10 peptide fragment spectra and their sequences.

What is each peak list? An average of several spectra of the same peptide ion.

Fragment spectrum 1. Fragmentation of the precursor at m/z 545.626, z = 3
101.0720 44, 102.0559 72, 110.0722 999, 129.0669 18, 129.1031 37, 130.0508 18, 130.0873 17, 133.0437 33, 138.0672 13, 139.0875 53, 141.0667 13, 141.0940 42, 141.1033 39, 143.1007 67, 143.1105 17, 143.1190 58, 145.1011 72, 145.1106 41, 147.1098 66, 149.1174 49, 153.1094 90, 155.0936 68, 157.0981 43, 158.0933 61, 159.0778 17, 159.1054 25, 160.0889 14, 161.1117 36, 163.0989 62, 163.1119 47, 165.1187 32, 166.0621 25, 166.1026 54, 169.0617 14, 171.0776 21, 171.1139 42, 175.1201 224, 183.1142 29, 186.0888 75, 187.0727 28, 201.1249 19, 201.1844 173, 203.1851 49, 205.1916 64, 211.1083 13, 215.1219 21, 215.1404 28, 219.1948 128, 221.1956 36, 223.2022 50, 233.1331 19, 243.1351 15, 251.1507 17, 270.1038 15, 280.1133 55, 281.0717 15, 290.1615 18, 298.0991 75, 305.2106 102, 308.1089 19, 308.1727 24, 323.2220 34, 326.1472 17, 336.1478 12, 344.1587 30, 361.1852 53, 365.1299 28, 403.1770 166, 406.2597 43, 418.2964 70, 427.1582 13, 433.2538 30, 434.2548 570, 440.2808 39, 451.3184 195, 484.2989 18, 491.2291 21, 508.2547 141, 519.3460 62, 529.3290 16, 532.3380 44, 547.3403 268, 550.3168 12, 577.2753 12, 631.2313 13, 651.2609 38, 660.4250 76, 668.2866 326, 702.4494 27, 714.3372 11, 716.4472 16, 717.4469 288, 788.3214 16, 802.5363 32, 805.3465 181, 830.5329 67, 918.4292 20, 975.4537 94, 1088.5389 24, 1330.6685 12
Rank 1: (+304.21)-EILGIHC(+57.02)FGER
Estimated confidence: high
Calculated mass: 1633.8553 Da | Bond coverage: 9 of 10
Peak annotations: {"102.0559": "E immonium", "110.0722": "H immonium", "133.0437": "C(cam) immonium", "143.1190": "int. LG-CO", "158.0933": "y1-NH3", "159.0778": "int. GE-CO", "169.0617": "int. GE-H2O", "171.1139": "int. LG", "175.1201": "y1", "187.0727": "int. GE", "251.1507": "int. IH", "270.1038": "int. HC(+57.02)-CO", "280.1133": "int. C(+57.02)F-CO", "298.0991": "int. HC(+57.02)", "305.2106": "tag ion", "308.1089": "int. C(+57.02)F", "308.1727": "int. GIH", "344.1587": "y3-NH3", "361.1852": "y3", "365.1299": "int. C(+57.02)FG", "403.1770": "y6++", "406.2597": "a1", "434.2548": "b1", "484.2989": "b6++", "491.2291": "y4-NH3", "508.2547": "y4", "519.3460": "a2", "529.3290": "b2-H2O", "547.3403": "b2", "651.2609": "y5-NH3", "660.4250": "b3", "668.2866": "y5", "717.4469": "b4", "788.3214": "y6-NH3", "802.5363": "a5", "805.3465": "y6", "830.5329": "b5", "918.4292": "y7", "975.4537": "y8", "1088.5389": "y9"}

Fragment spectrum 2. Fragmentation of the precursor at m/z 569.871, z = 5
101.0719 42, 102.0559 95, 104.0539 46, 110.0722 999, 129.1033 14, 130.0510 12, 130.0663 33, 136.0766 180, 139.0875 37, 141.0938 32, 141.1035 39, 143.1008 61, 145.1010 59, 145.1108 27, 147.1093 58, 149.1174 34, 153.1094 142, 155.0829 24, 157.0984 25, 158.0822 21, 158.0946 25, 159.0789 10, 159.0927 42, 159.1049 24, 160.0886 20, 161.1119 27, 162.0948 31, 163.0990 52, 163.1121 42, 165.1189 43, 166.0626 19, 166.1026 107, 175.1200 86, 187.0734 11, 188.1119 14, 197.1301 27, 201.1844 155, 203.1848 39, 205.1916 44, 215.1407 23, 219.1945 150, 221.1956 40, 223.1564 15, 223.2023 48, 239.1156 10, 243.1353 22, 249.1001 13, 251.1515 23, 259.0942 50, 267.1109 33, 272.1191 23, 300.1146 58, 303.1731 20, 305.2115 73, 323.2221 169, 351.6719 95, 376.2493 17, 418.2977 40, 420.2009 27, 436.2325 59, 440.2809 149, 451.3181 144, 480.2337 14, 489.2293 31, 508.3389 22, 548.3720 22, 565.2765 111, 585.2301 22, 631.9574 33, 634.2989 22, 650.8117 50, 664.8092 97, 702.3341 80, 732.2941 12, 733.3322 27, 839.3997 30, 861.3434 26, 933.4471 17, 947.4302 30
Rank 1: (+304.21)-C(+39.99)RPGMFEYHLEGEIHHEFNR
Estimated confidence: fairly high
Calculated mass: 2844.3167 Da | Bond coverage: 9 of 19
Peak annotations: {"102.0559": "E immonium", "104.0539": "M immonium", "110.0722": "H immonium", "136.0766": "Y immonium", "155.0829": "int. PG", "158.0946": "y1-NH3", "159.0789": "int. EG-CO", "175.1200": "y1", "187.0734": "int. EG", "215.1407": "int. LE-CO", "223.1564": "int. HL-CO", "239.1156": "int. HE-CO", "243.1353": "int. LE", "249.1001": "int. HE-H2O", "251.1515": "int. HL", "267.1109": "int. HE", "305.2115": "tag ion", "351.6719": "y5++", "420.2009": "y6++", "436.2325": "y3", "489.2293": "b9+++", "565.2765": "y4", "631.9574": "b13+++", "634.2989": "y10++", "664.8092": "b8++", "702.3341": "y5", "733.3322": "b9++", "839.3997": "y6", "947.4302": "b13++"}

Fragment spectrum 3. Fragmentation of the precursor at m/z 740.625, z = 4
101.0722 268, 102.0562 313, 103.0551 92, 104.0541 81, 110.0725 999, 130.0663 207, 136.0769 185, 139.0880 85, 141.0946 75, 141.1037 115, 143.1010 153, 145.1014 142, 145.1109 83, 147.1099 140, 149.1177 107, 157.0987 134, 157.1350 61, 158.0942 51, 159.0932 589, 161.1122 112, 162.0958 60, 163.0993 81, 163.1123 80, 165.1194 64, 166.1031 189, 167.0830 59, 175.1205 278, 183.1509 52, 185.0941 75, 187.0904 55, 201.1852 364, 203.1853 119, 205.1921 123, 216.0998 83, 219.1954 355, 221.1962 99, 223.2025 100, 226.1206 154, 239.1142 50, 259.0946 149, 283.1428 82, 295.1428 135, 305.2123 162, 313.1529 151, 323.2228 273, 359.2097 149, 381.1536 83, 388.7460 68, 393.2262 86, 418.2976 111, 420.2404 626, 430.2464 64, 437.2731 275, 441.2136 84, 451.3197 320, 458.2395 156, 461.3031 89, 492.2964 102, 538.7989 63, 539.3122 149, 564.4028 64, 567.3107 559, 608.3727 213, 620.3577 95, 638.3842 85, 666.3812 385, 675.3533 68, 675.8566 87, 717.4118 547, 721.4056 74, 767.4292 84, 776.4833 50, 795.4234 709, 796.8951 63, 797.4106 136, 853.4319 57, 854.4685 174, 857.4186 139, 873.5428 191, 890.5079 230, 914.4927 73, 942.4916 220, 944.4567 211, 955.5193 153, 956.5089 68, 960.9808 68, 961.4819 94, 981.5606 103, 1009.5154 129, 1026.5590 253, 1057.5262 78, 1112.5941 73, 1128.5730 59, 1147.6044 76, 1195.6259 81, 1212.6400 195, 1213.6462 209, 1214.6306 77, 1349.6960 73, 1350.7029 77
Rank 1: (+304.21)-DFVEFPSQINEHWATHPQVFAR
Estimated confidence: high
Calculated mass: 2958.4720 Da | Bond coverage: 18 of 21
Peak annotations: {"101.0722": "Q immonium", "102.0562": "E immonium", "110.0725": "H immonium", "157.0987": "int. PS-CO", "158.0942": "y1-NH3", "159.0932": "W immonium", "167.0830": "int. PS-H2O", "175.1205": "y1", "185.0941": "int. PS", "216.0998": "int. SQ", "226.1206": "int. PQ", "239.1142": "int. TH", "295.1428": "int. PSQ-H2O", "305.2123": "tag ion", "313.1529": "int. PSQ", "359.2097": "y6++", "381.1536": "int. NEH", "393.2262": "y3", "420.2404": "b1", "492.2964": "y4", "539.3122": "a2", "567.3107": "b2", "620.3577": "y5", "638.3842": "a3", "666.3812": "b3", "675.3533": "y11++", "675.8566": "y11++ 13C", "717.4118": "y6", "767.4292": "a4", "795.4234": "b4", "796.8951": "y13++", "853.4319": "y14++", "854.4685": "y7", "914.4927": "a5", "942.4916": "b5", "955.5193": "y8", "956.5089": "y8 13C", "960.9808": "y16++", "961.4819": "y16++ 13C", "1009.5154": "y17++", "1026.5590": "y9", "1195.6259": "y10-NH3", "1212.6400": "y10", "1213.6462": "y10 13C", "1214.6306": "y10 13C2", "1349.6960": "y11", "1350.7029": "b9-NH3"}

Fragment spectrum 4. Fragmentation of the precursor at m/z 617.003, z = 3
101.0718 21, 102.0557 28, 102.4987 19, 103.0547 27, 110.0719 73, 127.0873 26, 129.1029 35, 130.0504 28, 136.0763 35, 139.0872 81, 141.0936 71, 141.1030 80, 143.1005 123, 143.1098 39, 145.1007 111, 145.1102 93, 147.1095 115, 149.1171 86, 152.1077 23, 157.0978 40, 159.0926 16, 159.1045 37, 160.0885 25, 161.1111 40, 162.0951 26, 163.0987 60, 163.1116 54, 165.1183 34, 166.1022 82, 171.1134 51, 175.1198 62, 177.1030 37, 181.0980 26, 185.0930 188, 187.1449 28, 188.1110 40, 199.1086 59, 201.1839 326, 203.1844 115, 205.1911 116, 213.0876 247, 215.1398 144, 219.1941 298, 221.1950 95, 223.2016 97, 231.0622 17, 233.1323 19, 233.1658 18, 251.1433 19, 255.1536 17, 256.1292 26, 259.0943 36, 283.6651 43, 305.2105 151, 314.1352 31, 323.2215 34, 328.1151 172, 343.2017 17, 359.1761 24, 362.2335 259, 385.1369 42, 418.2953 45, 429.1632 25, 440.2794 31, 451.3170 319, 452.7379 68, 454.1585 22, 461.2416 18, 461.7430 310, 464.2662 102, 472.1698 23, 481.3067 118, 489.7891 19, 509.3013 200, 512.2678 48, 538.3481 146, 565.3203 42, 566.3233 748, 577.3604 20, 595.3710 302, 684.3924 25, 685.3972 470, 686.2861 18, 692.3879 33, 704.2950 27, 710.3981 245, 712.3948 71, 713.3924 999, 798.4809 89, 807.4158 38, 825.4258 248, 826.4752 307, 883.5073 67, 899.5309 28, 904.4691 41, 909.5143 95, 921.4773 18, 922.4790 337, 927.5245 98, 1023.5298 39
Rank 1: (+304.21)-GFGFITPDDGSK(+304.21)
Estimated confidence: high
Calculated mass: 1847.9879 Da | Bond coverage: 11 of 11
Peak annotations: {"171.1134": "int. TP-CO", "181.0980": "int. TP-H2O", "185.0930": "int. PD-CO", "187.1449": "int. IT-CO", "199.1086": "int. TP", "213.0876": "int. PD", "215.1398": "int. IT", "231.0622": "int. DD", "305.2105": "tag ion", "314.1352": "int. TPD", "328.1151": "int. PDD", "362.2335": "b1", "385.1369": "int. PDDG", "429.1632": "int. TPDD", "451.3170": "y1", "452.7379": "y6-H2O++", "461.7430": "y6++", "472.1698": "int. PDDGS", "481.3067": "a2", "509.3013": "b2", "512.2678": "y7++", "538.3481": "y2", "566.3233": "b3", "577.3604": "y3-H2O", "595.3710": "y3", "685.3972": "a4", "692.3879": "y4-H2O", "710.3981": "y4", "713.3924": "b4", "798.4809": "a5", "807.4158": "y5-H2O", "825.4258": "y5", "826.4752": "b5", "899.5309": "a6", "904.4691": "y6-H2O", "909.5143": "b6-H2O", "922.4790": "y6", "927.5245": "b6", "1023.5298": "y7"}

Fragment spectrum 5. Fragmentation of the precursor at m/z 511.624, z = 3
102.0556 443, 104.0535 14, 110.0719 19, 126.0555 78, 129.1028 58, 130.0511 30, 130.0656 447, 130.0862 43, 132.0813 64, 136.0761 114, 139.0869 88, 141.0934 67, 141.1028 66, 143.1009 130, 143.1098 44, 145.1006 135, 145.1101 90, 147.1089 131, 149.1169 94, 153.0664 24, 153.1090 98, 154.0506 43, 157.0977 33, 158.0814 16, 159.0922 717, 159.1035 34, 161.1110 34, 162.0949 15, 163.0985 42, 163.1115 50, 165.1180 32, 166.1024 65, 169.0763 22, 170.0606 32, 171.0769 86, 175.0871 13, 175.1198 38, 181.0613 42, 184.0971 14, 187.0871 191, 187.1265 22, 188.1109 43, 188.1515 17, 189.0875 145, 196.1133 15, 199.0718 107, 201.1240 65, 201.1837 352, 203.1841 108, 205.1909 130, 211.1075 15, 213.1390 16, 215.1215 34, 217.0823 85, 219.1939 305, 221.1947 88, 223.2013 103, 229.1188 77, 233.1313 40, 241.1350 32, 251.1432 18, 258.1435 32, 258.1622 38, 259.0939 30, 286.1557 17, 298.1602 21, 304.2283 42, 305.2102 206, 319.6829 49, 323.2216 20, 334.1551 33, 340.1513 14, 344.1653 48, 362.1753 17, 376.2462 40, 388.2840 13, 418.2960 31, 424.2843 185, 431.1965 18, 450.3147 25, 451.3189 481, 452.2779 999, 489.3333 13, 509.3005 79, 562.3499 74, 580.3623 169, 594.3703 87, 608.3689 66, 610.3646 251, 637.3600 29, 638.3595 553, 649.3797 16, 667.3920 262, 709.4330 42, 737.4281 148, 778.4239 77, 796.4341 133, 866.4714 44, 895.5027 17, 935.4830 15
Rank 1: (+304.21)-FWVESEK(+304.21)
Estimated confidence: high
Calculated mass: 1531.8496 Da | Bond coverage: 6 of 6
Peak annotations: {"102.0556": "E immonium", "159.0922": "W immonium", "189.0875": "int. ES-CO", "199.0718": "int. ES-H2O", "201.1240": "int. VE-CO", "211.1075": "int. VE-H2O", "217.0823": "int. ES", "229.1188": "int. VE", "258.1622": "int. WV-CO", "286.1557": "int. WV", "305.2102": "tag ion", "424.2843": "a1", "451.3189": "y1", "452.2779": "b1", "562.3499": "y2-H2O", "580.3623": "y2", "610.3646": "a2", "638.3595": "b2", "649.3797": "y3-H2O", "667.3920": "y3", "709.4330": "a3", "737.4281": "b3", "778.4239": "y4-H2O", "796.4341": "y4", "866.4714": "b4", "895.5027": "y5", "935.4830": "b5-H2O"}

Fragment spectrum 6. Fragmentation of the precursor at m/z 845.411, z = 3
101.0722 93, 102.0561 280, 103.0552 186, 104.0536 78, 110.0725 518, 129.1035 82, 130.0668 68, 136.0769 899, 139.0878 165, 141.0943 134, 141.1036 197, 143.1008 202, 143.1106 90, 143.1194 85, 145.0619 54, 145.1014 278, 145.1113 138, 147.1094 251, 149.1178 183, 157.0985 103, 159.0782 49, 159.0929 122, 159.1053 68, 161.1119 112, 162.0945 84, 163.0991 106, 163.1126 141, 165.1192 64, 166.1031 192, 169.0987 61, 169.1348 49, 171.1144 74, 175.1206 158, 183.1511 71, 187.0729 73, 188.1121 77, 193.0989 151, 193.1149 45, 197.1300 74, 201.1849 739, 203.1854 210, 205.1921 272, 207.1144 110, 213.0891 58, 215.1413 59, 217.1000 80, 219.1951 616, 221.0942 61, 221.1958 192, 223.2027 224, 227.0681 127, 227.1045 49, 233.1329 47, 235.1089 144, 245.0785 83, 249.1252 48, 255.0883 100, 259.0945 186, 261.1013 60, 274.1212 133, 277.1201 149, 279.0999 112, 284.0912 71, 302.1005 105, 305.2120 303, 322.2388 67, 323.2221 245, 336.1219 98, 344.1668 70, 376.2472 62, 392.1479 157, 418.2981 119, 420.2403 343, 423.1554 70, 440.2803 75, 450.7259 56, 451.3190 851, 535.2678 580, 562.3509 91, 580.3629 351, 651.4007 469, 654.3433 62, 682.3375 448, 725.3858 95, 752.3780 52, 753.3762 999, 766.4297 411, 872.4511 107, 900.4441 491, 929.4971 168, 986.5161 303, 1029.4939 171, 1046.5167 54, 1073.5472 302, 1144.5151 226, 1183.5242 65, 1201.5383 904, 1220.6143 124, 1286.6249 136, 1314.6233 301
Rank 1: (+304.21)-DDFAFEDGLFSGYDAEK(+304.21)
Estimated confidence: high
Calculated mass: 2533.2110 Da | Bond coverage: 16 of 16
Peak annotations: {"102.0561": "E immonium", "136.0769": "Y immonium", "143.1194": "int. GL-CO", "145.0619": "int. SG", "159.0782": "int. DA-CO", "171.1144": "int. GL", "187.0729": "int. DA", "193.0989": "int. GY-CO", "207.1144": "int. FS-CO", "217.1000": "int. FS-H2O", "221.0942": "int. GY", "227.0681": "int. ED-H2O", "235.1089": "int. FS", "245.0785": "int. ED", "249.1252": "int. FE-CO", "277.1201": "int. FE", "279.0999": "int. YD", "284.0912": "int. EDG-H2O", "302.1005": "int. EDG", "305.2120": "tag ion", "336.1219": "int. GYD", "392.1479": "int. FED", "420.2403": "b1", "423.1554": "int. SGYD", "451.3190": "y1", "535.2678": "b2", "562.3509": "y2-H2O", "580.3629": "y2", "651.4007": "y3", "654.3433": "a3", "682.3375": "b3", "725.3858": "a4", "753.3762": "b4", "766.4297": "y4", "872.4511": "a5", "900.4441": "b5", "929.4971": "y5", "986.5161": "y6", "1029.4939": "b6", "1073.5472": "y7", "1144.5151": "b7", "1183.5242": "b8-H2O", "1201.5383": "b8", "1220.6143": "y8", "1286.6249": "a9", "1314.6233": "b9"}

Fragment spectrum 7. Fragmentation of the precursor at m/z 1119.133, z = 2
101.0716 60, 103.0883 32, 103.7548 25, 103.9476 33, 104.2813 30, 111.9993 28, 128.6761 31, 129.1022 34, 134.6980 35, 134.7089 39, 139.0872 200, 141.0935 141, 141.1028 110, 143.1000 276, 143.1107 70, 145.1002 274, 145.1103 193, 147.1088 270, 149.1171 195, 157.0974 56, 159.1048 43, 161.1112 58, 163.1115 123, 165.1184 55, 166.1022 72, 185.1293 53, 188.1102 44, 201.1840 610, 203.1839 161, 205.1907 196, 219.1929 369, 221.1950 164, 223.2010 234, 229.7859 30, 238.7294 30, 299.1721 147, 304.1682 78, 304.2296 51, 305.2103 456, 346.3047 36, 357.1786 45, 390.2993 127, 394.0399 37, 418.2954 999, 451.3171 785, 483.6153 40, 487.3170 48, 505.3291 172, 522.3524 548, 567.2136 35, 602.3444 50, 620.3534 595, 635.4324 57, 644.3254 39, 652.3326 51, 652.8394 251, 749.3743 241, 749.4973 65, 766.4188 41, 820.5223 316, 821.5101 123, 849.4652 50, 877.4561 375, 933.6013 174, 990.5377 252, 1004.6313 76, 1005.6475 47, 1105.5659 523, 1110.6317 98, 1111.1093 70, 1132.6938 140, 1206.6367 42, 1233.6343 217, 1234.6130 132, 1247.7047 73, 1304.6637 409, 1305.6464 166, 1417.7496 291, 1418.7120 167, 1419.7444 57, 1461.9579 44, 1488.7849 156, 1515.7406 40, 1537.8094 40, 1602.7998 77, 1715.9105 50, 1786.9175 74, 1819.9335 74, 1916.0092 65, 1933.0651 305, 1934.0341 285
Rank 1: (+304.21)-ISDEQLDQAIANIAK(+304.21)
Estimated confidence: high
Calculated mass: 2236.2524 Da | Bond coverage: 13 of 14
Peak annotations: {"101.0716": "Q immonium", "185.1293": "int. AI", "299.1721": "int. IAN", "305.2103": "tag ion", "357.1786": "int. QLD", "390.2993": "a1", "418.2954": "b1", "451.3171": "y1", "487.3170": "b2-H2O", "505.3291": "b2", "522.3524": "y2", "602.3444": "b3-H2O", "620.3534": "b3", "635.4324": "y3", "820.5223": "y5", "849.4652": "a5", "877.4561": "b5", "933.6013": "y6", "990.5377": "b6", "1004.6313": "y7", "1005.6475": "y7 13C", "1105.5659": "b7", "1110.6317": "precursor-NH3++", "1132.6938": "y8", "1233.6343": "b8", "1247.7047": "y9", "1304.6637": "b9", "1305.6464": "b9 13C", "1417.7496": "b10", "1488.7849": "b11", "1602.7998": "b12", "1715.9105": "b13", "1786.9175": "b14", "1819.9335": "y14"}

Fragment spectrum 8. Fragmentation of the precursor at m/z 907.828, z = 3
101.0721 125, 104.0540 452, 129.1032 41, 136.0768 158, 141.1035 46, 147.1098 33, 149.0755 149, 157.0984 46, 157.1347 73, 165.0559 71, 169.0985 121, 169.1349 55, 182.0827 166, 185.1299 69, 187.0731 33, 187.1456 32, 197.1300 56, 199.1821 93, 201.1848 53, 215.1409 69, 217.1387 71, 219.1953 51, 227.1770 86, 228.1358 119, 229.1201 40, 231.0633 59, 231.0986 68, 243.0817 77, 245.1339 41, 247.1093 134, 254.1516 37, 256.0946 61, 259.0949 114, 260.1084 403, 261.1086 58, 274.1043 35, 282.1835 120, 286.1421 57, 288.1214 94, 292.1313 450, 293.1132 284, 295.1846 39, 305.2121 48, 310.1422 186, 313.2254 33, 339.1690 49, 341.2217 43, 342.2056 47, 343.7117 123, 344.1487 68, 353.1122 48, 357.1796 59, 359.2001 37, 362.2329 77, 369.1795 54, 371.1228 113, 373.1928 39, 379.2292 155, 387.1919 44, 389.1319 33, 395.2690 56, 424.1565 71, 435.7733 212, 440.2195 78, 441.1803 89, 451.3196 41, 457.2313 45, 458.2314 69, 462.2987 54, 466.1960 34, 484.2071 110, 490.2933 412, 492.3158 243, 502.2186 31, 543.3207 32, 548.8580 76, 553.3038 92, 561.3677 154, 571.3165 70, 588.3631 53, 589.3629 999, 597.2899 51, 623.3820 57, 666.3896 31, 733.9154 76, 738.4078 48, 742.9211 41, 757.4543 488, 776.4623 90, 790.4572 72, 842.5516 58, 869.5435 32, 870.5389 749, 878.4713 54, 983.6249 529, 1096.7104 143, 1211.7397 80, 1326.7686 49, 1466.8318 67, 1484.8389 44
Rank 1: (+304.21)-GQVPALLLDDGTLLTEGVAIMQY
Estimated confidence: high
Calculated mass: 2720.4613 Da | Bond coverage: 13 of 22
Peak annotations: {"101.0721": "Q immonium", "104.0540": "M immonium", "129.1032": "int. GV-CO", "136.0768": "Y immonium", "141.1035": "int. PA-CO", "157.0984": "int. GV", "157.1347": "int. AL-CO", "169.0985": "int. PA", "169.1349": "int. VP-CO", "182.0827": "y1", "185.1299": "int. AL", "187.0731": "int. EG", "187.1456": "int. TL-CO", "197.1300": "int. VP", "199.1821": "int. LL-CO", "215.1409": "int. TL", "217.1387": "int. IM-CO", "227.1770": "int. LL", "228.1358": "int. QV", "229.1201": "int. LD", "231.0633": "int. DD", "231.0986": "int. TE", "245.1339": "int. IM", "256.0946": "int. DGT-H2O", "260.1084": "int. MQ", "261.1086": "int. MQ 13C", "274.1043": "int. DGT", "282.1835": "int. PAL", "286.1421": "int. EGV", "288.1214": "int. TEG", "292.1313": "y2-H2O", "293.1132": "y2-NH3", "305.2121": "tag ion", "310.1422": "y2", "341.2217": "int. GVAI", "342.2056": "int. LLD", "344.1487": "int. LDD", "357.1796": "int. EGVA", "362.2329": "b1", "373.1928": "int. IMQ", "387.1919": "int. DGTL", "389.1319": "int. DDGT", "395.2690": "int. PALL", "424.1565": "y3-NH3", "441.1803": "y3", "457.2313": "int. LLDD", "462.2987": "a2", "490.2933": "b2", "561.3677": "a3", "589.3629": "b3", "623.3820": "int. PALLLD", "757.4543": "b5", "842.5516": "a6", "870.5389": "b6", "983.6249": "b7", "1096.7104": "b8", "1211.7397": "b9", "1326.7686": "b10", "1466.8318": "b12-H2O", "1484.8389": "b12"}

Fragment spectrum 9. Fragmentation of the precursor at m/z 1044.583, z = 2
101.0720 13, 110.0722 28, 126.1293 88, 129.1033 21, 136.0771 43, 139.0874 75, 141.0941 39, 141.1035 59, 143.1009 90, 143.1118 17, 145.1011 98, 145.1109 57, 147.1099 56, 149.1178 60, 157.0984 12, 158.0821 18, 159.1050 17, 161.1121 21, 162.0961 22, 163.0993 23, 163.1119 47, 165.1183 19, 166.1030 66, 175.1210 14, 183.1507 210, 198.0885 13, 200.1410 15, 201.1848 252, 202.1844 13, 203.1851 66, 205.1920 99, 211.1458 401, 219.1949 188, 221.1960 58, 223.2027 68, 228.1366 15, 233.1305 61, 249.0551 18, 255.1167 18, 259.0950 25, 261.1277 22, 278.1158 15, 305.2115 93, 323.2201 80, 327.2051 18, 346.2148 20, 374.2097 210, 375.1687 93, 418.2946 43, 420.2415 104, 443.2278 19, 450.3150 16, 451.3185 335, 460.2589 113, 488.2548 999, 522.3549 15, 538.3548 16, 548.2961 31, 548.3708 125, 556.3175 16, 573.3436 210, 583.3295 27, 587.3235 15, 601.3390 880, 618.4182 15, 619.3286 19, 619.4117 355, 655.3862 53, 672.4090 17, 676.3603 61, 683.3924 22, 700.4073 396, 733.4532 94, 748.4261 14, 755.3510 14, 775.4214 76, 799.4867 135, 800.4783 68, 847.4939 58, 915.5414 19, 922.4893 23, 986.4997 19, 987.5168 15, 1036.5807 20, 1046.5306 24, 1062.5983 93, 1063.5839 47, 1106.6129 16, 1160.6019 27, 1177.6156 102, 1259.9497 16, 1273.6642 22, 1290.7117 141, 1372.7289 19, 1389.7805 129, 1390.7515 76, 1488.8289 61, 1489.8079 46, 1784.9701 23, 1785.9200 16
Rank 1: (+304.21)-DGAAGVFLAAN(+0.98)TFPK(+304.21)
Estimated confidence: high
Calculated mass: 2087.1513 Da | Bond coverage: 9 of 14
Peak annotations: {"228.1366": "int. AGV", "305.2115": "tag ion", "420.2415": "b1", "451.3185": "y1", "548.2961": "b3", "548.3708": "y2", "619.3286": "b4", "676.3603": "b5", "775.4214": "b6", "922.4893": "b7", "1106.6129": "b9"}

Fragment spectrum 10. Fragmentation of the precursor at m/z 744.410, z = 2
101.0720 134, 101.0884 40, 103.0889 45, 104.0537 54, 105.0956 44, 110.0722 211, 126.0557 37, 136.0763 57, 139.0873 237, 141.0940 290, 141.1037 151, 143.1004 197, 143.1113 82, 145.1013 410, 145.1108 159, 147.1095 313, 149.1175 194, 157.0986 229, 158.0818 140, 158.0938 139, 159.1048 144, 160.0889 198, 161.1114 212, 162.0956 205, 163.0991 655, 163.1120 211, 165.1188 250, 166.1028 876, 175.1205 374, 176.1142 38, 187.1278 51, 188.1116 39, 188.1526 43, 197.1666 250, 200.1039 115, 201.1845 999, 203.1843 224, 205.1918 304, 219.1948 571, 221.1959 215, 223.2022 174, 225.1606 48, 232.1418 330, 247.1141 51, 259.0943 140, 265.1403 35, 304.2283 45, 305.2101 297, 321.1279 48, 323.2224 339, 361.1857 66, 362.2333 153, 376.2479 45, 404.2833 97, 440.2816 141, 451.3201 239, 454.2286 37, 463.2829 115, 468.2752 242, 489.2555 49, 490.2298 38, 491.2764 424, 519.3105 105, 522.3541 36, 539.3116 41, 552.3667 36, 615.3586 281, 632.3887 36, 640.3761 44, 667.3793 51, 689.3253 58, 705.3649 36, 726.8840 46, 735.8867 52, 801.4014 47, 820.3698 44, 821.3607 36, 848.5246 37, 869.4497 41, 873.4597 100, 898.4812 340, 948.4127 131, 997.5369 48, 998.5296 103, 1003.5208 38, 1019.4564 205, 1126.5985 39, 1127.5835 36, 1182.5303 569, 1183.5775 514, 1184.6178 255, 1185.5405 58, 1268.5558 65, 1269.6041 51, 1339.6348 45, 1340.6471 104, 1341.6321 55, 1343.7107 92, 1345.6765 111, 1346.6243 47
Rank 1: (+304.21)-GEVPADVAAQAR
Estimated confidence: fairly high
Calculated mass: 1486.8047 Da | Bond coverage: 6 of 11
Peak annotations: {"101.0720": "Q immonium", "158.0938": "y1-NH3", "175.1205": "y1", "305.2101": "tag ion", "362.2333": "b1", "463.2829": "a2", "491.2764": "b2", "615.3586": "y6", "735.8867": "precursor-NH3++", "801.4014": "y8", "873.4597": "b6", "898.4812": "y9", "997.5369": "y10", "1126.5985": "y11", "1127.5835": "y11 13C"}

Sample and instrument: The sample was obtained from Escherichia coli. Fragmentation | HCD.